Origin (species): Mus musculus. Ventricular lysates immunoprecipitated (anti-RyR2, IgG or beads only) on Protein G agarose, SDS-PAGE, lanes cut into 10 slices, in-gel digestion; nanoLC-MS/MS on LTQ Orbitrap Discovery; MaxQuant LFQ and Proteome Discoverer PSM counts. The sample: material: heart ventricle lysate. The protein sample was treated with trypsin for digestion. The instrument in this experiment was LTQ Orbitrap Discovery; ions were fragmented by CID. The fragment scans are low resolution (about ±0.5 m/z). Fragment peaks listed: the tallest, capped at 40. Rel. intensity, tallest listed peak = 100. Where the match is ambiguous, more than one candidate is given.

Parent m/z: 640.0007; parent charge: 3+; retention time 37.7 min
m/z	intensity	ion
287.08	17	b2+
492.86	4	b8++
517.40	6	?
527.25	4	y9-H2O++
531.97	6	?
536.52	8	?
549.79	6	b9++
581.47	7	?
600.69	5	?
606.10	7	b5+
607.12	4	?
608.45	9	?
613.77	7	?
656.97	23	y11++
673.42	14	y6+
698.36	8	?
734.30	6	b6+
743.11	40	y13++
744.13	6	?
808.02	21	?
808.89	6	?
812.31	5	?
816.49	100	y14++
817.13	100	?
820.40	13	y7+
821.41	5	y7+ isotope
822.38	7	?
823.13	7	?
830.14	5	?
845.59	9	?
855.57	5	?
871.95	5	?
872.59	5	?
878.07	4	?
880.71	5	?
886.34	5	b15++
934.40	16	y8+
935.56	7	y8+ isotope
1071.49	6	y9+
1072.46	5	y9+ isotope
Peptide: [Carbamidomethyl]-TQFGDKIHNFGVIQEK
Reliability: moderate
Competing matches: n/a